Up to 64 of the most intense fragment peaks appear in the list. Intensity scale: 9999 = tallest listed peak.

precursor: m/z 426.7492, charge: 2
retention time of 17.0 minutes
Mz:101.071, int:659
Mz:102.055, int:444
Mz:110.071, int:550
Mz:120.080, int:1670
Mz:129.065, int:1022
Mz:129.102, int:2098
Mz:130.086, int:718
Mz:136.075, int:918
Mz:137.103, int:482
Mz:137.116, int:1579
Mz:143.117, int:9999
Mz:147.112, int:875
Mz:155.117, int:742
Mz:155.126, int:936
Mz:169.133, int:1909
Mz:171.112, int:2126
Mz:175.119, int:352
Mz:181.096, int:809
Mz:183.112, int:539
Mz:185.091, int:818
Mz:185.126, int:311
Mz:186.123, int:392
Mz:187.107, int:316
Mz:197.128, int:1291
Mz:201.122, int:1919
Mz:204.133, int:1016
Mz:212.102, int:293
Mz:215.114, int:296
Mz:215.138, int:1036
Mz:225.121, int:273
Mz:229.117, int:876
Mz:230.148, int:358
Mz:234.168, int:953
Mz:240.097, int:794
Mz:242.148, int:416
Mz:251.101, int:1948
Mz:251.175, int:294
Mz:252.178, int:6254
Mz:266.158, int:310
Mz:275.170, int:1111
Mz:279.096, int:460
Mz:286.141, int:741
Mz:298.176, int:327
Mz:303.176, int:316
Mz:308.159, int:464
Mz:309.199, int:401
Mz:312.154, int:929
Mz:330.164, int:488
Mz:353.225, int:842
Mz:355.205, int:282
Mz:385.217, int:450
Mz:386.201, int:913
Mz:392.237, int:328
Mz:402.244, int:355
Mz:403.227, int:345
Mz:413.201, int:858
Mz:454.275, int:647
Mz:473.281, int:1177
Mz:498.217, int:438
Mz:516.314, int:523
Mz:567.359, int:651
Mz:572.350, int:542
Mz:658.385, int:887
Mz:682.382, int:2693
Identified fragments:
mz,ion
155.13,y1+
252.18,y2+
353.23,y3+
454.28,y4+
567.36,y5+
682.38,y6+
171.11,b2+
286.14,b3+
137.12,y1-H2O+
234.17,y2-H2O+
143.12,a2+
312.15,internal DIT-H2O
330.16,internal DIT
Candidate: AVDITTPK[Label:13C(6)15N(2)] [0.99]
Calculated monoisotopic mass: 851.4844 Da | Mass error: -0.6 ppm | Bonds covered: 6 of 7 | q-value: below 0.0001 | Protein: PC4 and SFRS1-interacting protein (PSIP1, O75475) | Position in protein: 136-143

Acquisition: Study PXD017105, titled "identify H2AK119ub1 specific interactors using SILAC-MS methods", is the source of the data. The biological source of the sample is Homo sapiens. Protein cleavage by trypsin. Instrument and fragmentation method: Q Exactive, HCD.